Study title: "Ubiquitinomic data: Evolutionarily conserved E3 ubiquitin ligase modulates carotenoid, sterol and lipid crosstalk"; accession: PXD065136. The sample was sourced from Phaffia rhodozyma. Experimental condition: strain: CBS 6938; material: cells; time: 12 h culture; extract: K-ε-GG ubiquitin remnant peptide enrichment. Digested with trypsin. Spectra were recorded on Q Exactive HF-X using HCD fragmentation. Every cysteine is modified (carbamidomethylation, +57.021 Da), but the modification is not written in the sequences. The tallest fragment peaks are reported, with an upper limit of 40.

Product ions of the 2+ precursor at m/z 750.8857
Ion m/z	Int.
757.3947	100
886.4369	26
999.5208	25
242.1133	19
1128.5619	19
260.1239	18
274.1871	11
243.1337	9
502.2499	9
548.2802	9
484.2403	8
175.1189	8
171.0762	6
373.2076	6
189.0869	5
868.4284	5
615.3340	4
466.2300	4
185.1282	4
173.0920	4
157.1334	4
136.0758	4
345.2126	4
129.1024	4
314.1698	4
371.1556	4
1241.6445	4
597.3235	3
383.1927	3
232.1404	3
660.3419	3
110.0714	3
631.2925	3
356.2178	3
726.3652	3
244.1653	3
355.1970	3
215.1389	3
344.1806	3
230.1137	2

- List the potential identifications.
  TSALELEPGSNAVGR (confidence 99%)

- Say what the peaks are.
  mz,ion
757.3947,y8
886.4369,y9
999.5208,y10
242.1133,b3-H2O
1128.5619,y11
260.1239,b3
243.1337,internal LE
502.2499,b5
484.2403,b5-H2O
175.1189,y1
171.0762,b2-H2O
373.2076,b4
189.0869,b2
868.4284,y9-H2O
615.3340,b6
185.1282,internal AL
157.1334,internal AL-CO
345.2126,a4
314.1698,internal ALE
371.1556,internal EPGS
1241.6445,y12
597.3235,b6-H2O
232.1404,y2
660.3419,y7
356.2178,internal LEL
726.3652,b7-H2O
355.1970,b4-H2O
215.1389,internal LE-CO